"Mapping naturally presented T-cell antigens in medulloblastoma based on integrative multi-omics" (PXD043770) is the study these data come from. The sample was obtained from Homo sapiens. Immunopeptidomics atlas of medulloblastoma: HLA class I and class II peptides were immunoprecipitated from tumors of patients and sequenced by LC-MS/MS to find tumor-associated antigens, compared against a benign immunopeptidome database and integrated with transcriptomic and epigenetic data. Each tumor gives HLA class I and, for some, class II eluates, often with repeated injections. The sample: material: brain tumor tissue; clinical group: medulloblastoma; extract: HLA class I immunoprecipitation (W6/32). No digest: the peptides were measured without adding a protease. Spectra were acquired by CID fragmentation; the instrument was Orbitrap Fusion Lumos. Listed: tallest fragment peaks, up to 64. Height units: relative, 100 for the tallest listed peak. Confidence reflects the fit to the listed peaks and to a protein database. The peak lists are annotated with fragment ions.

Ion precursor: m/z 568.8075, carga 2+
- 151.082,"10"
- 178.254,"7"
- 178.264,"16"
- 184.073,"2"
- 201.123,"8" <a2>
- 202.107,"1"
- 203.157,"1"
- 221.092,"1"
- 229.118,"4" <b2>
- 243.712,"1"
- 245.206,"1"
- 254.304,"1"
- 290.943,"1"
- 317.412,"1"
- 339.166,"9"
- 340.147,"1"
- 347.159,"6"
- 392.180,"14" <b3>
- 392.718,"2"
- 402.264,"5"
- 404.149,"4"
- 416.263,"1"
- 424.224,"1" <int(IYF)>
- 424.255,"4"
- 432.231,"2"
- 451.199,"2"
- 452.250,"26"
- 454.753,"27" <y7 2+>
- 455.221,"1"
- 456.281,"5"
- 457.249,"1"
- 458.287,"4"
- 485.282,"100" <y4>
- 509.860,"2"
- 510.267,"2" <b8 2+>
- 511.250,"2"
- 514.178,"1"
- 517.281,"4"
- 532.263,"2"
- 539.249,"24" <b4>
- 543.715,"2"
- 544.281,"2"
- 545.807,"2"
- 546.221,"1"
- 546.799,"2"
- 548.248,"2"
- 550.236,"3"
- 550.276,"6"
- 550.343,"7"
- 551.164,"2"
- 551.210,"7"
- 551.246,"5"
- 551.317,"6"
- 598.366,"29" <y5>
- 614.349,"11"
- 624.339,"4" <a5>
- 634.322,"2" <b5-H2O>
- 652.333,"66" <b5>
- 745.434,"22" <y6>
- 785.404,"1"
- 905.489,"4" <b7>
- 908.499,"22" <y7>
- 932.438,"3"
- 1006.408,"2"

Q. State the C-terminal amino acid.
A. It is valine (V).

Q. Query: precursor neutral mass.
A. With 1.00728 as the proton mass, (m/z − 1.00728) × 2 = 1135.600 Da.

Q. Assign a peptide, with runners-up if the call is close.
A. DIYFIPRNV
Assignment confidence: almost certain, 99%
Competing matches: none in contention

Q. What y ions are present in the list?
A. y4, y5, y6 and y7.

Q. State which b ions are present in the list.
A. b2, b3, b4, b5, b7 and b8.

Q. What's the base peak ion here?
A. The peak at m/z 485.282 is assigned to y4, which represents the last 4 residues (PRNV), charge 1+.